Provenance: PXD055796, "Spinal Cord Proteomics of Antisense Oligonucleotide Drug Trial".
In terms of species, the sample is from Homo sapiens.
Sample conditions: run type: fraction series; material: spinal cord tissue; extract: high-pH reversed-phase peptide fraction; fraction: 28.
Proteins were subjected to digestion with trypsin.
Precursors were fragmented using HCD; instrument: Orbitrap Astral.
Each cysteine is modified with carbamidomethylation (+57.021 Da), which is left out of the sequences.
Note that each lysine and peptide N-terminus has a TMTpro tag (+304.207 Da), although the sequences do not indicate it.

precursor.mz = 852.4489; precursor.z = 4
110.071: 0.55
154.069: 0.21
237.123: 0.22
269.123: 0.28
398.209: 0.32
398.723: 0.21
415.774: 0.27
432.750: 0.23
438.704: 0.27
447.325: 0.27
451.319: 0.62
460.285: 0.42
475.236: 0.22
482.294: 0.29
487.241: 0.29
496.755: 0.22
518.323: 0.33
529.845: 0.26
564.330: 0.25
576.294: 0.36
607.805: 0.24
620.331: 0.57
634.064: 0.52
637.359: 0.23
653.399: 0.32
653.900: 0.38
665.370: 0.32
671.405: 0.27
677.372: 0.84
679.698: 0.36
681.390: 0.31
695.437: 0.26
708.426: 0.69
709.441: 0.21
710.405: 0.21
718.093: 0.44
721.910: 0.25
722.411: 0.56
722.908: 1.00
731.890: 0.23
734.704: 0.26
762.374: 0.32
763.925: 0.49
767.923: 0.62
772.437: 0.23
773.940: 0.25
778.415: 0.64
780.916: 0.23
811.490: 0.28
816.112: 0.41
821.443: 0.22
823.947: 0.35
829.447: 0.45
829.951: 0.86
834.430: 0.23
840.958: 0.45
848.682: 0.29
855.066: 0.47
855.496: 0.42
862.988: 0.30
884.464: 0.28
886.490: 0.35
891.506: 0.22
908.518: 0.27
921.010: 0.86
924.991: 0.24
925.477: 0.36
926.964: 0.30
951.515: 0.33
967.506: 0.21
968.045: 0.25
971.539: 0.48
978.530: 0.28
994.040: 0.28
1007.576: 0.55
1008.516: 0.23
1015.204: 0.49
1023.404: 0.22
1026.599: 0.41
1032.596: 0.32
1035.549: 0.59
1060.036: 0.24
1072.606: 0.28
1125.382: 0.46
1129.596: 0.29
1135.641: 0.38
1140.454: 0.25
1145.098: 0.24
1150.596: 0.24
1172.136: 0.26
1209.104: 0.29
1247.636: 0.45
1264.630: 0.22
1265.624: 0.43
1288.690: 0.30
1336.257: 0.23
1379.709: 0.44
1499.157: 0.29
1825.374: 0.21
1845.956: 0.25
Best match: AAAYNLVQHGITNLCVIGGDGSLTGANIFR
How sure: near certain, 99%
Other possibilities: none
Mods: only the fixed ones | Molecular formula: C143[13C]7H241N41[15N]2O45S | Calculated monoisotopic mass: 3405.7788 Da | Precursor mass error: -3.6 ppm | Matched intensity: 24% | Cleavages seen: 16 of 29 | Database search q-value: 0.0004 | Protein's organism: Homo sapiens | Measured neutral mass: 3405.766 Da | Order taken from the database: A1-A3, N5-L6, H9-G10, L14-I17, G25-R30
Fragment assignments:
mz,ion
110.071,immonium H
518.323,b3
653.399,a4
665.370,b10^2+
677.372,y6
681.390,b4
721.910,b11^2+
763.925,b12-17^2+
772.437,b12^2+
778.415,y7
829.447,b13^2+
829.951,b13^2+ isotope
891.506,y8
908.518,b6
978.530,y9
1007.576,b7
1035.549,y10
1135.641,b8
1150.596,y11
1264.630,y13
1845.956,y18-18